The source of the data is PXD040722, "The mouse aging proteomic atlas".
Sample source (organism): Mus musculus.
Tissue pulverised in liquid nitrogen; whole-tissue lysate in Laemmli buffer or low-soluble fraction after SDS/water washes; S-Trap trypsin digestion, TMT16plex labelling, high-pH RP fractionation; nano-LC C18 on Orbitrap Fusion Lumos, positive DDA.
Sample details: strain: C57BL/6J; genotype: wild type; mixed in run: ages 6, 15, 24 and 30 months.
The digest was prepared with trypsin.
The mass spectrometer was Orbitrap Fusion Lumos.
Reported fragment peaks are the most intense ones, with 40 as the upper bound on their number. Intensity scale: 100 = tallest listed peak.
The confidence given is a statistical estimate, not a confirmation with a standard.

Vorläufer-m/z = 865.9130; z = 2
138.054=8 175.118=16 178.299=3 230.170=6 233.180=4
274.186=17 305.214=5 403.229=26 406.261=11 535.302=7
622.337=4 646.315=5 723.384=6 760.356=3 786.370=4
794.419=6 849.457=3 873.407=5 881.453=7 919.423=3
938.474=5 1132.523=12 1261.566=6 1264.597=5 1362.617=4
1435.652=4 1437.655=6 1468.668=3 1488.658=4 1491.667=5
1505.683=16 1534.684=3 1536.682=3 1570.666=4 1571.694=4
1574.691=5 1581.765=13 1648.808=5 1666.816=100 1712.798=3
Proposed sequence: (tmtpro)-TESTASGM(ox)QDEVR
Chance of being right: 99%
Next best: nothing close
Modified residues: a TMTpro tag on the N-terminus and oxidation on M8; Chemical formula: C62[13C]7H116N18[15N]2O29S; Monoisotopic mass: 1729.8113 Da; Mass error: +0.1 ppm; Matched intensity: 41%; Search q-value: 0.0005; Observed mass: 1729.811 Da; Cleavage: one end was not made by the enzyme
Fragment assignments:
138.054=8[n/a] 175.118=16[y1] 178.299=3[n/a] 230.170=6[n/a] 233.180=4[n/a]
274.186=17[y2] 305.214=5[cleaved tag] 403.229=26[y3] 406.261=11[b1] 535.302=7[b2]
622.337=4[b3] 646.315=5[y5] 723.384=6[b4] 760.356=3[n/a] 786.370=4[y7-CH4SO]
794.419=6[b5] 849.457=3[n/a] 873.407=5[y8-CH4SO] 881.453=7[b6] 919.423=3[n/a]
938.474=5[b7] 1132.523=12[y11-CH4SO] 1261.566=6[y12-CH4SO] 1264.597=5[b10-CH4SO] 1362.617=4[n/a]
1435.652=4[n/a] 1437.655=6[n/a] 1468.668=3[n/a] 1488.658=4[n/a] 1491.667=5[n/a]
1505.683=16[n/a] 1534.684=3[n/a] 1536.682=3[n/a] 1570.666=4[n/a] 1571.694=4[n/a]
1574.691=5[n/a] 1581.765=13[n/a] 1648.808=5[n/a] 1666.816=100[n/a] 1712.798=3[n/a]